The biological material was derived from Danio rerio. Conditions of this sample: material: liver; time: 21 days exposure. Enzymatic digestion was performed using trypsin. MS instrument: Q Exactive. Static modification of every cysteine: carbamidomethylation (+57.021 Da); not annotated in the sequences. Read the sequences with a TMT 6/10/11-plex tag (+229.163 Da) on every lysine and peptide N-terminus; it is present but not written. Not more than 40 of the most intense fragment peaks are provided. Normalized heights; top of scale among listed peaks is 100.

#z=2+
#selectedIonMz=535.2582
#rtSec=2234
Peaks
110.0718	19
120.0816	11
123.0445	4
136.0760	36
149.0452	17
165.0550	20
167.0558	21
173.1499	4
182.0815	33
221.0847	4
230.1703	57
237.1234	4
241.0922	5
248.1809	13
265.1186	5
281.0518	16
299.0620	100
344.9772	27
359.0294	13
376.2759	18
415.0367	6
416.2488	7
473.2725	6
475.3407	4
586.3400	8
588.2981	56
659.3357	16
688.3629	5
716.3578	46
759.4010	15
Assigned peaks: y1+ at 182.0815, b1+ at 416.2488, b2+ at 473.2725, b3+ at 588.2981, b4+ at 659.3357, b5+ at 716.3578, y2-H2O+ at 265.1186, a5+ at 688.3629, immonium Y at 136.0760, cleaved tag at 230.1703
Shortlist:
  WGDAGATY - confident
PTMs: only the fixed ones; Elemental formula: C46[13C]4H69N10[15N]O15; Monoisotopic mass: 1068.5079 Da; Error: -5.7 ppm; Explained intensity: 45%; Bonds covered: 6 of 7; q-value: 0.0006; Protein: Glyceraldehyde-3-phosphate dehydrogenase (gapdh, Q5XJ10); Order not shown by the fragments: A6-T7